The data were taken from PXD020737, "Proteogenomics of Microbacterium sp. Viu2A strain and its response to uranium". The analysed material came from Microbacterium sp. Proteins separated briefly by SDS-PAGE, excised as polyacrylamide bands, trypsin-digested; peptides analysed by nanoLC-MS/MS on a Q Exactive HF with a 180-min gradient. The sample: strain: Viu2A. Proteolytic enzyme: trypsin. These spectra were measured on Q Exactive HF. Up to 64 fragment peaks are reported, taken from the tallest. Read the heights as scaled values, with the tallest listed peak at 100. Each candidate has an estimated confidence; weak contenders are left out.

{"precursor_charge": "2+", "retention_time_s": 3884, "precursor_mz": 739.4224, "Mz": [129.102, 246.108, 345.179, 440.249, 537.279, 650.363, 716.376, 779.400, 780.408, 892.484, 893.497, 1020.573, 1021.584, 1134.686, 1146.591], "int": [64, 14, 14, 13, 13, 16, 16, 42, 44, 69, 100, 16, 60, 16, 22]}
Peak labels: 246.108 (SGT internal); 345.179 (b4); 440.249 (b5-H2O); 537.279 (y4); 650.363 (y5); 779.400 (y6); 892.484 (y7); 1020.573 (y8)
Peptide: VSGTLKLELAQYR
Estimated confidence: near certain, 99%
Alternatives: nothing close
Modifications: none; Calculated mass: 1476.8300 Da; Mass error: +0.1 ppm; Intensity explained: 38%; Backbone bonds with an ion: 6 of 12; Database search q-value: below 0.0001; Order not fixed by the main ion series: V1-T4, A10-R13